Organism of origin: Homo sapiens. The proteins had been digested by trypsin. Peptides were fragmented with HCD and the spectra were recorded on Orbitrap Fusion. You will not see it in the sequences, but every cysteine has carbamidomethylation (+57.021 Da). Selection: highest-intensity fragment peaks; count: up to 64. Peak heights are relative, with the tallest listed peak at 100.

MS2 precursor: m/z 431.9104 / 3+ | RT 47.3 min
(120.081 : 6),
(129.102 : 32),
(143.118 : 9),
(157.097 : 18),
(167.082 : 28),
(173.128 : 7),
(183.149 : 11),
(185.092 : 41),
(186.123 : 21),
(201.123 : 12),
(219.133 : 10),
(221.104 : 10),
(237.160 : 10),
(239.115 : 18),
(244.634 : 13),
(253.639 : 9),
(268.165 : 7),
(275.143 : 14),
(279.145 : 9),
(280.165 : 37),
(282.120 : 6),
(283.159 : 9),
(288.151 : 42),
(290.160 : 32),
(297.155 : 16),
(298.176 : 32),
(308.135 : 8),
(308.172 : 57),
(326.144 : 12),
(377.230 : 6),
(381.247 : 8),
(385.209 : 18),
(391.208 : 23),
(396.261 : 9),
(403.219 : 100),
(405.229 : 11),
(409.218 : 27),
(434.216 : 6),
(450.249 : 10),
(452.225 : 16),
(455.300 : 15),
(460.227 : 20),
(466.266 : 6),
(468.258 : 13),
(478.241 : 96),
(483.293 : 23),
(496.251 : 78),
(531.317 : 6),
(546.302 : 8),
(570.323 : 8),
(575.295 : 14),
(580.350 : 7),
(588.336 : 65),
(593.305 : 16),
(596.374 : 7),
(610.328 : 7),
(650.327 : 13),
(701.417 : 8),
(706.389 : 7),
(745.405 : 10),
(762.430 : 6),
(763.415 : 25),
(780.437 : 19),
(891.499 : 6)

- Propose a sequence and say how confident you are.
  GIHTSPLGKPSLS - almost certain

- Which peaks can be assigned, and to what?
  219.133 [y2], 403.219 [y4], 531.317 [y5], 588.336 [y6], 701.417 [y7], 308.172 [b3], 409.218 [b4], 496.251 [b5], 593.305 [b6], 297.155 [b6++], 706.389 [b7], 763.415 [b8], 891.499 [b9], 201.123 [y2-H2O], 288.151 [y3-H2O], 385.209 [y4-H2O], 570.323 [y6-H2O], 290.160 [b3-H2O], 391.208 [b4-H2O], 478.241 [b5-H2O], 575.295 [b6-H2O], 745.405 [b8-H2O], 143.118 [a2], 468.258 [a5], 157.097 [SP-CO internal], 167.082 [SP-H2O internal], 185.092 [SP internal], 186.123 [GK internal], 221.104 [HT-H2O internal], 239.115 [HT internal], 268.165 [PLG internal], 280.165 [SPL-H2O internal], 298.176 [SPL internal], 308.135 [HTS-H2O internal], 326.144 [HTS internal], 396.261 [PLGK internal]

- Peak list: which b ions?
  b3, b4, b5, b6, b7, b8 and b9.

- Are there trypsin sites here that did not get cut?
  Missed sites: 0.

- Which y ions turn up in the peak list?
  y2, y4, y5, y6 and y7.

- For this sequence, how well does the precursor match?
  The calculated m/z is 431.9102, so the error is +0.4 ppm.